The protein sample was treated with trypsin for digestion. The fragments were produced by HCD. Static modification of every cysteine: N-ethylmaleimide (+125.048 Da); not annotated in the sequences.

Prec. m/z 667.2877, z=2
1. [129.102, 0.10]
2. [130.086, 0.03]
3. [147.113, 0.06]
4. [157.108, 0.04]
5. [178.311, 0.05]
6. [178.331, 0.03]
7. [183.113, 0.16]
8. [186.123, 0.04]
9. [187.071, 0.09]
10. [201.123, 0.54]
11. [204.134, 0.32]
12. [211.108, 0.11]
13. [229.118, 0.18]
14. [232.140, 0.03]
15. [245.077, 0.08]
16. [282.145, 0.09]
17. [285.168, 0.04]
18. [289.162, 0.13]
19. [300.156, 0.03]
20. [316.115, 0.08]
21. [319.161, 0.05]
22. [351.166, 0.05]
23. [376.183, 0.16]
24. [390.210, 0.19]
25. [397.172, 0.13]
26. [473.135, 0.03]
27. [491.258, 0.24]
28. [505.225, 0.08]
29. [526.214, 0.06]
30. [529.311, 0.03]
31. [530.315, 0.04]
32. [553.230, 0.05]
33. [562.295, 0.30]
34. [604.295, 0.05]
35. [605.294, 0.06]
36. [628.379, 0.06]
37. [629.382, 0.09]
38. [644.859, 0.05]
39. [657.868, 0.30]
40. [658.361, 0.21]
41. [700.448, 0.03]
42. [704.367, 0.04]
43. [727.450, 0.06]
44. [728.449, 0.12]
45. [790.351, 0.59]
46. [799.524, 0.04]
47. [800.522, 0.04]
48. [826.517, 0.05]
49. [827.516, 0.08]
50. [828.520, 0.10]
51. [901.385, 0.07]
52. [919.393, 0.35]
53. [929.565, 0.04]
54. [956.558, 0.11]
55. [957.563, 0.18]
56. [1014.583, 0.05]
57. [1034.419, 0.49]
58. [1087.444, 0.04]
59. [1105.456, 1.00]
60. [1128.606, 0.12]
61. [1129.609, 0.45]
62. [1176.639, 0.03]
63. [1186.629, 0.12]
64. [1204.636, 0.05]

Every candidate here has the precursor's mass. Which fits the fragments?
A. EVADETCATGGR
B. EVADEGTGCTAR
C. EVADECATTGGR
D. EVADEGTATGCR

Answer: C (EVADECATTGGR).

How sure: firm, 99%
Explained peaks: 1105.456: y(10), 790.351: y(7), 201.123: a(2), 1034.419: y(9), 919.393: y(8), 562.295: y(6), 491.258: y(5), 390.210: y(4), 229.118: b(2), 397.172: b(4)-H2O, 289.162: y(3), 211.108: b(2)-H2O, 282.145: b(3)-H2O, 187.071: int. AD, 245.077: int. DE, 316.115: int. ADE, 901.385: y(8)-H2O, 526.214: b(5)-H2O, 553.230: y(10)++, 1087.444: y(10)-H2O, 157.108: y(1)-H2O, 473.135: int. DEC, 232.140: y(2), 300.156: b(3)
Further peaks fit a co-eluting peptide: RTTAVVVVEGDGK (2+), giving 147.113: y(1), 204.134: y(2), 319.161: y(3), 376.183: y(4), 505.225: y(5), 529.311: b(5), 604.295: y(6), 628.379: b(6), 727.450: b(7), 826.517: b(8)